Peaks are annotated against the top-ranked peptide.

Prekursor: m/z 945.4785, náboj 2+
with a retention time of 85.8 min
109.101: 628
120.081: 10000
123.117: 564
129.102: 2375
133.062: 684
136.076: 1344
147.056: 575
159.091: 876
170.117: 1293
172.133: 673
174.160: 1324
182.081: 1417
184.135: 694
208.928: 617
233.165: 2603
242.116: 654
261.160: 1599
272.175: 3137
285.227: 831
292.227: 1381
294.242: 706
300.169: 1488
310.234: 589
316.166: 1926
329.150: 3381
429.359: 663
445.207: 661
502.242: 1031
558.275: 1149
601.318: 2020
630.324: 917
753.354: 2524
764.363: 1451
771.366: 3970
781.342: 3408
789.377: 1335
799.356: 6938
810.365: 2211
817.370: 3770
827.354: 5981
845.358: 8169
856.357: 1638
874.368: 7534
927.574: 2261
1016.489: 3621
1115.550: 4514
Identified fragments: y1+ +Y at 182.08, y2+ +F at 329.15, b2+ +WI at 300.17, b4+ +MA at 502.24, b5+ +V at 601.32, b9+ at 1016.49, b10+ +V at 1115.55, a2+ at 272.18, internal IMA at 316.17, immonium F at 120.08, immonium Y at 136.08, immonium W at 159.09
Candidates, best first:
- WIMAVAESQVFSVLFY | 0.90
Mods: none; Molecular formula: C92H132N18O23S; Calculated monoisotopic mass: 1888.9433 Da; Mass error: -0.5 ppm; Intensity explained: 32%; Bond coverage: 7 of 15; Peptide ends: one end was not made by the enzyme; Stretches of unproven order: W1-I2, M3-A4, A6-Q9, F11-L14

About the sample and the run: The sample was digested using trypsin.